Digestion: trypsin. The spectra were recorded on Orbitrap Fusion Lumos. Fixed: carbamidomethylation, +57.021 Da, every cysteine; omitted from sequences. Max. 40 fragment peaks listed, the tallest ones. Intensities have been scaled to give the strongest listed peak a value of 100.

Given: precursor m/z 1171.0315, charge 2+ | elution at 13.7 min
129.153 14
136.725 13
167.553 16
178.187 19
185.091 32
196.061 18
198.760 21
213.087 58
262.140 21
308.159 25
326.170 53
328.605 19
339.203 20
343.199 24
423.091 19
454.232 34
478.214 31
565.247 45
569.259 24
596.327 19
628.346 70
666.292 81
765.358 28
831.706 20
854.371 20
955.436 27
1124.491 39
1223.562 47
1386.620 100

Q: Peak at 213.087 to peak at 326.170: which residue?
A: With a residue mass of 113.084, leucine or isoleucine (L/I) matches the gap of 113.083.

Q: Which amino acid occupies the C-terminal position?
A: K (lysine).

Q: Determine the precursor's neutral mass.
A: 2340.048 Da, calculated as (m/z − 1.00728) × 2.

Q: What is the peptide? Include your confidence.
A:
1. DPLQDDTGLYVTEEVTSSEDK [99%]

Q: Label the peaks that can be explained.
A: 185.091 = a2+; 213.087 = b2+; 262.140 = y2+; 308.159 = b3-H2O+; 326.170 = b3+; 339.203 = internal PLQ; 454.232 = b4+; 478.214 = y4+; 565.247 = y5+; 569.259 = b5+; 666.292 = y6+; 765.358 = y7+; 955.436 = b9+; 1124.491 = y10+; 1223.562 = y11+; 1386.620 = y12+

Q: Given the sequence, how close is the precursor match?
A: -0.3 ppm, based on a calculated m/z of 1171.0319.

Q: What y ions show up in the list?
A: y2, y4, y5, y6, y7, y10, y11 and y12.

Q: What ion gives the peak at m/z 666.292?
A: The identity of the m/z 666.292 peak is y6+: the last 6 residues (TSSEDK), charge 1+.